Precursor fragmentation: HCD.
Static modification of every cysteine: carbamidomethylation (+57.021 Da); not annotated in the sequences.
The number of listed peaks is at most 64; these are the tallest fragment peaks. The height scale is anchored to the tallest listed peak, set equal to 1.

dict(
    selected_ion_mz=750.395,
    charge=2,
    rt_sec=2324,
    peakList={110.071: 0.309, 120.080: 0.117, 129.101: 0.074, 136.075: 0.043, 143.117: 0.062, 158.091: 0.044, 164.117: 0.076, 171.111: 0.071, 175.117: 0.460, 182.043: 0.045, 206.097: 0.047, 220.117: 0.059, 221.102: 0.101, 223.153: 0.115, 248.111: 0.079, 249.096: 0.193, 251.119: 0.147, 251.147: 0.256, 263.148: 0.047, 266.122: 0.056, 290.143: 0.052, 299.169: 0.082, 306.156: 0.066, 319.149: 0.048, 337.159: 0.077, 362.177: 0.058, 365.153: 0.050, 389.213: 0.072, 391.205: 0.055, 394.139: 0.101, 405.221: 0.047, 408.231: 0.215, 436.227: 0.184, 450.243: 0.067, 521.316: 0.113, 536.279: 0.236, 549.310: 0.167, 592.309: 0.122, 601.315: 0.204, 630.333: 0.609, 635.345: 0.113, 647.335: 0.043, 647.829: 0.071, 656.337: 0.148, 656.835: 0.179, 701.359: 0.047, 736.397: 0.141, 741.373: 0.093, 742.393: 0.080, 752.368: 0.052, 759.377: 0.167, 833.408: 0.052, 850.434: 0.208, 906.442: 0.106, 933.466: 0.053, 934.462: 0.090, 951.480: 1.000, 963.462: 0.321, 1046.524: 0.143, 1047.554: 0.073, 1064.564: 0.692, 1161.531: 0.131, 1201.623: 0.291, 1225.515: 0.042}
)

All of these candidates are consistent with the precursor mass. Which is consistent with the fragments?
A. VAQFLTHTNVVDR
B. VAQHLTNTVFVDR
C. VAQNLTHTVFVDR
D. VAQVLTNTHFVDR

Candidate B: VAQHLTNTVFVDR. b and y ion matches: 7 for A, 15 for B, 10 for C and 8 for D.

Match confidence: 99%
What each peak is: 951.48 y8; 1064.56 y9; 175.12 y1; 110.07 imm H; 1201.62 y10; 251.15 int. HL; 536.28 y4; 408.23 a4; 850.43 y7; 601.32 y10 2+; 436.23 b4; 656.84 y11-NH3 2+; 549.31 b5; 656.34 y11-H2O 2+; 736.40 y6; 592.31 y10-H2O 2+; 120.08 imm F; 223.15 int. HL-CO; 521.32 a5; 635.35 y5; 934.46 y8-NH3; 299.17 b3; 337.16 int. AQH; 389.21 y3; 171.11 b2; 450.24 int. AQHL; 143.12 a2; 266.12 int. QH; 933.47 y8-H2O; 290.14 y2; 833.41 y7-NH3; 158.09 y1-NH3